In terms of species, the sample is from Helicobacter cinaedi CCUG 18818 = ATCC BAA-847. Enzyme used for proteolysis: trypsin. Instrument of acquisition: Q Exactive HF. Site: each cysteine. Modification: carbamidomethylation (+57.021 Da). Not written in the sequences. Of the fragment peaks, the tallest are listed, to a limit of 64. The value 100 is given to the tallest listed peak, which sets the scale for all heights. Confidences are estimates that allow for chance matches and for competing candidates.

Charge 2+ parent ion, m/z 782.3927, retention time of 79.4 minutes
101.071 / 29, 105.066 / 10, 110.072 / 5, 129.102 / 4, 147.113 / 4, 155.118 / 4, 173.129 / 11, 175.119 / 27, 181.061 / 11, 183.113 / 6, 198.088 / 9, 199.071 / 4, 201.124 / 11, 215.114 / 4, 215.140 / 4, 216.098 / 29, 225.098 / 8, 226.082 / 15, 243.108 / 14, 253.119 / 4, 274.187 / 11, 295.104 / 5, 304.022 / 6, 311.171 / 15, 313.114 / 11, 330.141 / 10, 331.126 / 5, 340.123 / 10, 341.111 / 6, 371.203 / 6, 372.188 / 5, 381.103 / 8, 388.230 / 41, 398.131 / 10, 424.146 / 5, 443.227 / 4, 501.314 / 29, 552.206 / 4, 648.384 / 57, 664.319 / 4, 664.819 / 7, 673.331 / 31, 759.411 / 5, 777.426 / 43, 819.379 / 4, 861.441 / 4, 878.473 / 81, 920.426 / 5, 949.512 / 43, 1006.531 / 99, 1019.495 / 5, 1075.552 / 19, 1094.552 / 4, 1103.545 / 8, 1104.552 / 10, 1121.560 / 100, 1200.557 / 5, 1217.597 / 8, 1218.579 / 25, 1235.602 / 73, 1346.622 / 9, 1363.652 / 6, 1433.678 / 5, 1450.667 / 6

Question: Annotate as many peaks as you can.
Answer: 1121.560 y10, 1006.531 y9, 878.473 y7, 1235.602 y11, 648.384 y5, 949.512 y8, 777.426 y6, 388.230 y3, 673.331 y12-H2O²⁺, 216.098 internal SQ, 501.314 y4, 101.071 immonium Q, 175.119 y1, 1218.579 y11-NH3, 311.171 b3-H2O, 243.108 internal QN, 173.129 a2, 201.124 b2, 274.187 y2, 1104.552 y10-H2O iso1, 330.141 internal SQN, 198.088 internal SQ-H2O, 1346.622 y12-NH3, 1103.545 y10-H2O, 1217.597 y11-H2O, 371.203 y3-NH3, 1363.652 y12, 183.113 b2-H2O, 1433.678 y13-NH3, 759.411 y6-H2O, 861.441 y7-NH3, 215.114 internal QN-CO, 443.227 b4

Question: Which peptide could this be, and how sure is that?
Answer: ISQNN[Deamidated]GATEFINVR - 99%

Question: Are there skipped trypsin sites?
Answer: There are none.

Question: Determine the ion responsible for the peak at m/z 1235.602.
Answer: m/z 1235.602 is identified as y11, representing the last 11 residues (NNGATEFINVR), charge 1+.

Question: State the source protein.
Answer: CRISPR-associated endonuclease Cas9 (csn1, A0ABN0BEA2), residues 183 to 196.

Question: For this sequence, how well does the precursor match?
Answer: From the calculated m/z, 782.3917, an error of +1.3 ppm follows.